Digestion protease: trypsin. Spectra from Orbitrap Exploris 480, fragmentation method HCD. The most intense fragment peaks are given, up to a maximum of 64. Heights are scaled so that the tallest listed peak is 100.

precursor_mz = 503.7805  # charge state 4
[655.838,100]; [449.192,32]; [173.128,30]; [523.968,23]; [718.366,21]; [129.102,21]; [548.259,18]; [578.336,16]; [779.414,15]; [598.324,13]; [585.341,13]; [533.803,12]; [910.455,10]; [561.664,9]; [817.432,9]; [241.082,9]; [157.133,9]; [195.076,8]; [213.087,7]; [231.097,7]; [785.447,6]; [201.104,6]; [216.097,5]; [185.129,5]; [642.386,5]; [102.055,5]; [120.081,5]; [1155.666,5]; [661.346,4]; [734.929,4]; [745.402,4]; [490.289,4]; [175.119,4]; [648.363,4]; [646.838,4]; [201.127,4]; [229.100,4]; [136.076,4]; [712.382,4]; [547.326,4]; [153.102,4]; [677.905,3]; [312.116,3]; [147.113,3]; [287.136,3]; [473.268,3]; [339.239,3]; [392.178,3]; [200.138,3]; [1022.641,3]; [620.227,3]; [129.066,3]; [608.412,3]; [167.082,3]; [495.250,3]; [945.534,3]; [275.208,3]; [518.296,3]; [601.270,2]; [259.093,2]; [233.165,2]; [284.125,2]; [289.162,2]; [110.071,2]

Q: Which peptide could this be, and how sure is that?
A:
* EEALTNAKPLKVGLVGCGGR, 99%

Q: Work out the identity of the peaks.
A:
mz,ion
175.119,y1+
289.162,y3+
449.192,y5+
548.259,y6+
661.346,y7+
718.366,y8+
817.432,y9+
945.534,y10+
473.268,y10++
1155.666,y12+
578.336,y12++
642.386,y13++
677.905,y14++
734.929,y15++
490.289,y15+++
785.447,y16++
523.968,y16+++
561.664,y17+++
585.341,y18+++
259.093,b2+
241.082,b2-H2O+
312.116,b3-H2O+
102.055,a1+
231.097,a2+
287.136,int(TNA)
339.239,int(KPL)
608.412,int(PLKVGL)

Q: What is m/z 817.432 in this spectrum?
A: The annotation at m/z 817.432 is y9+, which stands for the last 9 residues (VGLVGCGGR), charge 1+.

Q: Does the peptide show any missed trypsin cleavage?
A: Cleavage was missed after K11, for a total of 1.

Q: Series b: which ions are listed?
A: b2.

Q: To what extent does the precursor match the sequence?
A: The computed m/z is 503.7794; the error is therefore +2.2 ppm.